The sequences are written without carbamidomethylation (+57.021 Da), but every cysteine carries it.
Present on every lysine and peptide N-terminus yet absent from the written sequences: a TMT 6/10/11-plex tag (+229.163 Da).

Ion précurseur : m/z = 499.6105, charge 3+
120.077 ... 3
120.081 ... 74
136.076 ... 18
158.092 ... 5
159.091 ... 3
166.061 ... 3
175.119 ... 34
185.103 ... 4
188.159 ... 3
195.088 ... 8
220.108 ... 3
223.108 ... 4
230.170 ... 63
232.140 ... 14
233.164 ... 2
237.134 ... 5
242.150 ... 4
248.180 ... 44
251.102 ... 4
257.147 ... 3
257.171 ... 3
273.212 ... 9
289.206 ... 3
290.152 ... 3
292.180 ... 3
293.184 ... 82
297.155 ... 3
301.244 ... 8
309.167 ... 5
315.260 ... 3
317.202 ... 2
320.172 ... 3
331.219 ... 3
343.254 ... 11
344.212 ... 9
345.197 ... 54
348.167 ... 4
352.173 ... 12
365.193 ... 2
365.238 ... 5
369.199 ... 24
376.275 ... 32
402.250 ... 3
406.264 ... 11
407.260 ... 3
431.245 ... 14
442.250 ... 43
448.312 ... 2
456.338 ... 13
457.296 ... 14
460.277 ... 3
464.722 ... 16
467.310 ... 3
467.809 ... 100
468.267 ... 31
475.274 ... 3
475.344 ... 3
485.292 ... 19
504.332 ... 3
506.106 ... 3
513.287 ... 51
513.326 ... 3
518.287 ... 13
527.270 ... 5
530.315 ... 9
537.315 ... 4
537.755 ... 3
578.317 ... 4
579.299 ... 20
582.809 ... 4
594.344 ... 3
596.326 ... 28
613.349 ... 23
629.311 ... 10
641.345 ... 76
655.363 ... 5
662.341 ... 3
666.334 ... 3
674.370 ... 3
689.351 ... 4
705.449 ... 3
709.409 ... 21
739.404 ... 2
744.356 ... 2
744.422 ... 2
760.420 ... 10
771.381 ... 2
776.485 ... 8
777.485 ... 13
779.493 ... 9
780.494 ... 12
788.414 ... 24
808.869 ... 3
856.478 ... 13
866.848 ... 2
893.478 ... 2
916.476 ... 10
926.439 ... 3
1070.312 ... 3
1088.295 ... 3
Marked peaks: y_1 +R 175.12, y_2 +G 232.14, y_3 +H 369.20, y_3++ 185.10, y_4 +V 468.27, y_5 +Q 596.33, y_6 +L 709.41, y_7 +F 856.48, b_1 +D 345.20, b_2 +P 442.25, b_3 +A 513.29, b_4 +Q 641.35, b_5 +F 788.41, y_1-NH3 158.09, y_3-NH3 352.17, y_5-NH3 579.30, y_5-NH3++ 290.15, b_5-NH3 771.38, a_1 317.20, a_3 485.29, a_4 613.35, a_5 760.42, HG internal 195.09, VH internal 237.13, LQ internal 242.15, PAQ internal 297.16, QVH internal 365.19, imm(F) 120.08, cleaved tag 230.17
Proposed sequence: DPAQFLQVHGR - 0.99
PTMs: only the fixed ones | Precursor mass error: -0.1 ppm | Matched intensity: 52% | Protein: CLK4-associating serine/arginine rich protein (CLASRP, Q8N2M8) | Taxon: Homo sapiens | Neutral mass: 1495.810 Da

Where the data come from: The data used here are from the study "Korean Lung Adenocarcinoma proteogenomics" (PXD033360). The sample originates from Homo sapiens. Sample conditions: material: lung tissue; clinical group: never-smoker lung adenocarcinoma without EGFR or ALK alteration; extract: tryptic peptides, high-pH reversed-phase fraction, global proteome; fraction: 5. Proteolysis: trypsin. Instrument and fragmentation method: Q Exactive, HCD.